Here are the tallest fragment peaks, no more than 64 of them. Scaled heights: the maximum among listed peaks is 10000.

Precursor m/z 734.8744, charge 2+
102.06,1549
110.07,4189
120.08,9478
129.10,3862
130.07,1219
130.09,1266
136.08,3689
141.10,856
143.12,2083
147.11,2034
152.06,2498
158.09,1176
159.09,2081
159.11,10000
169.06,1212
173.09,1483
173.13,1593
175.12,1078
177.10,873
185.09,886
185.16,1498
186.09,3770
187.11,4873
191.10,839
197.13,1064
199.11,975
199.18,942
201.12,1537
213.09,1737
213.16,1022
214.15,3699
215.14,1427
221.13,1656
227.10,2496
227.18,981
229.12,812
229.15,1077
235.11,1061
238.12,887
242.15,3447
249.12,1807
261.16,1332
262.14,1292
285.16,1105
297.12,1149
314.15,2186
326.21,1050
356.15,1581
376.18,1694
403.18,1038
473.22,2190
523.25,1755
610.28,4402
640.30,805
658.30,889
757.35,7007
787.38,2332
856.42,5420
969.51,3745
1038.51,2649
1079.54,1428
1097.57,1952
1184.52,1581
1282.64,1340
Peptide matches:
* SVGQQLVFSFNDK, very high, 99%
Modified residues: none
Formula: C66H101N17O21
Mass error: -1.1 ppm
Backbone bonds with an ion: 10 of 12
Species: Mus musculus
Stretches of unproven order: S1-V2, G3-Q4
Fragment ions: a2 at 159.11 | immonium F at 120.08 | y6 at 757.35 | y7 at 856.42 | b2 at 187.11 | y5 at 610.28 | y1-H2O at 129.10 | int GQ at 186.09 | y8 at 969.51 | int QL-CO at 214.15 | int QL at 242.15 | int GQQ at 314.15 | y1 at 147.11 | y9 at 1097.57 | y4 at 523.25 | y3 at 376.18 | int LV-CO at 185.16 | y11 at 1282.64 | y2 at 262.14 | y1-NH3 at 130.09 | int GQ-CO at 158.09 | int VGQ at 285.16 | int FS at 235.11 | int LV at 213.16

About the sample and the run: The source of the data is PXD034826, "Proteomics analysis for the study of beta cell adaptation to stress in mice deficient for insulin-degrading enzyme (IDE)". Taxonomy: Mus musculus. Protein digestion was performed with trypsin. Analysis was carried out on timsTOF. The software merged each recognised isotope cluster into one peak at charge 1.